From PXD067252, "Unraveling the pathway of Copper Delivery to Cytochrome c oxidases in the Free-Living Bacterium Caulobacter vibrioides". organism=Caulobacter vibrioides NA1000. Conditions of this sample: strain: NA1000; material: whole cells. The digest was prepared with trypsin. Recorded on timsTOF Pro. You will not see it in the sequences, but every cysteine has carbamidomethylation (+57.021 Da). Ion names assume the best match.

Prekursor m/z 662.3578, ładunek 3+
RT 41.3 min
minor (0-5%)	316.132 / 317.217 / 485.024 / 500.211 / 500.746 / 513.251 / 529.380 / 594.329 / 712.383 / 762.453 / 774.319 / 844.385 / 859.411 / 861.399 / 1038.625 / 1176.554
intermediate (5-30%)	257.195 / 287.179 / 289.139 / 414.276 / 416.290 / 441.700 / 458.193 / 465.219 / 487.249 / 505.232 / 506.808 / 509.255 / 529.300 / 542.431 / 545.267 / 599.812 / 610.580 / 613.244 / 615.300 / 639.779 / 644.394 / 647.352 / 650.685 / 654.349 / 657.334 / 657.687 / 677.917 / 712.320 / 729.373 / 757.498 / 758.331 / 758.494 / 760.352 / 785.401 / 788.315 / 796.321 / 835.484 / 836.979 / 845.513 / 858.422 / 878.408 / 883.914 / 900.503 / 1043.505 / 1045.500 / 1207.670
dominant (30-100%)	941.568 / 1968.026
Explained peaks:
* 316.132 = b2
* 317.217 = y3
* 414.276 = internal KTLA
* 416.290 = y4
* 506.808 = y10++
* 529.380 = y5
* 644.394 = y6
* 677.917 = y13++
* 757.498 = y7
* 762.453 = y15-NH3++
* 785.401 = b14++
* 835.484 = y16++
* 941.568 = y9
Assignment: WEEGEKTLAPSLDLVGKI
Posterior probability: 90%
Mods: none; Elemental formula: C90H145N21O29; Backbone bonds with an ion: 9 of 17; Measured neutral mass: 1984.052 Da